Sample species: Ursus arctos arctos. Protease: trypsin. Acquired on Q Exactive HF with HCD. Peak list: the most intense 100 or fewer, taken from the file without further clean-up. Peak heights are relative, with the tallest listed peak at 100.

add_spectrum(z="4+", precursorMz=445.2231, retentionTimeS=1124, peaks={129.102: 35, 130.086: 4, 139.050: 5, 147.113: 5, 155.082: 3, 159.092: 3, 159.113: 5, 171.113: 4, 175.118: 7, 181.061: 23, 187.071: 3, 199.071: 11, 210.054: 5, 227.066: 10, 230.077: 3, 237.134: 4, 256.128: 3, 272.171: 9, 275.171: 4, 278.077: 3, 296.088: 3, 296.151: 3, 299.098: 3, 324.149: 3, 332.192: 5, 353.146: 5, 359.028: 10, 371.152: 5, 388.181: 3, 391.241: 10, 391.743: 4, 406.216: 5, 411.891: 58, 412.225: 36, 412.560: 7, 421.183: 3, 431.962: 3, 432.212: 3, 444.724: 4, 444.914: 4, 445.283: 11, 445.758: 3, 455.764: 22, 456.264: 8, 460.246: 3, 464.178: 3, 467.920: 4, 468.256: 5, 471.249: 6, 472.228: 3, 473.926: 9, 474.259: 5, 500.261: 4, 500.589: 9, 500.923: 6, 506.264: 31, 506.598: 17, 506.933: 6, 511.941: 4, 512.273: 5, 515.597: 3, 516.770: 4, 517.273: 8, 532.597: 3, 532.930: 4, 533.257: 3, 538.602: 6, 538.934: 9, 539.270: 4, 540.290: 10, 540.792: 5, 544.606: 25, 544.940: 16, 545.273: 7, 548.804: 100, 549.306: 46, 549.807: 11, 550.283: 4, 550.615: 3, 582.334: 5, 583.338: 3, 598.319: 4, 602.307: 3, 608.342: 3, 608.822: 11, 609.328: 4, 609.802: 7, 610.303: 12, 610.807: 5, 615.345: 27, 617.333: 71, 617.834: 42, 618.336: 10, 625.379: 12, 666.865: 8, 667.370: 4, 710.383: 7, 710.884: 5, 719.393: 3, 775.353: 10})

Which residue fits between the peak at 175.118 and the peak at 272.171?
A difference of 97.053 is observed; it matches proline (P), residue mass 97.053.

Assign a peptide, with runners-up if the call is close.
  EDNSVHWERPQKPR (secure)

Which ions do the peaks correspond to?
548.804 y8^2+, 617.333 y9^2+, 411.891 y9^3+, 549.306 y8^2+ isotope, 617.834 y9^2+ isotope, 412.225 y9^3+ isotope, 455.764 y7^2+, 625.379 y5, 549.807 y8^2+ 2nd isotope, 608.822 y9-NH3^2+, 618.336 y9^2+ 2nd isotope, 540.290 y8-NH3^2+, 391.241 y6^2+, 227.066 b2-H2O, 272.171 y2, 473.926 y11^3+, 456.264 y7^2+ isotope, 666.865 y10^2+, 412.560 y9^3+ 2nd isotope, 175.118 y1, 710.383 y11^2+, 474.259 y11^3+ isotope, 540.792 y8-NH3^2+ isotope, 512.273 y12^3+ isotope, 710.884 y11^2+ isotope, 667.370 y10^2+ isotope, 609.328 y9-NH3^2+ isotope, 391.743 y6^2+ isotope, 237.134 int(VH), 511.941 y12^3+, 550.283 y13^3+, 159.092 imm(W), 230.077 int(DN), 550.615 y13^3+ isotope, 608.342 y5-NH3, 472.228 int(WER)

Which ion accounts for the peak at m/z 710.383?
You are looking at y11^2+ at m/z 710.383, which corresponds to the last 11 residues (SVHWERPQKPR), charge 2+.

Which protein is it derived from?
Alpha-2-macroglobulin (A2M, A0A452R4E0, Ursus americanus), residues 1183 to 1196 (not unique: other genes encoding it, 5).

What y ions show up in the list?
y1, y2, y5, y6, y7, y8, y9, y10, y11, y12 and y13.

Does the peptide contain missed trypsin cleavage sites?
Missed cleavages: none.